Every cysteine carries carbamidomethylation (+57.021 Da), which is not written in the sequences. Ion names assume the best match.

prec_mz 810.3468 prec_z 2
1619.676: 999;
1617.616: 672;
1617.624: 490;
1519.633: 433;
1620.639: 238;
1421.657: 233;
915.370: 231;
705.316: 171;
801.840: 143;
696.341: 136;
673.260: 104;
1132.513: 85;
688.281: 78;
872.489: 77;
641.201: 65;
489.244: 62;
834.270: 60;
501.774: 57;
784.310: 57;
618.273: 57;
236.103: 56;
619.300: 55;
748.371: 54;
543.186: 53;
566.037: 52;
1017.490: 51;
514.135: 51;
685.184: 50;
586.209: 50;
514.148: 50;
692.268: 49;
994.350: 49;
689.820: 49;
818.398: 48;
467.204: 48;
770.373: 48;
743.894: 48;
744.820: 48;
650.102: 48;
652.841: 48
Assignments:
489.244: y4
618.273: y5
705.316: y6
818.398: y7
1017.490: y9
1132.513: y10
688.281: y11(2+)
744.820: y12(2+)
915.370: b7
801.840: parent-NH3(2+)
1619.676: parent
Proposed peptides:
#1 MLY[Phospho]DAQLSEEQGR, probability 99%
Modifications: phosphorylation on Y3 | Molecular formula: C64H103N18O27PS | Precursor error: +5.7 ppm | Cleavages seen: 8 of 12 | Precursor neutral mass: 1618.679 Da

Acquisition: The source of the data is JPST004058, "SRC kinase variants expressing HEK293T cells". Biological source: Homo sapiens. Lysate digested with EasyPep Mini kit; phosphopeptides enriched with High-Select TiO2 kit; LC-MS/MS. Experimental condition: strain: HEK293T; material: cell lysate; extract: TiO2 phosphopeptide enrichment. Proteolysis was carried out with trypsin.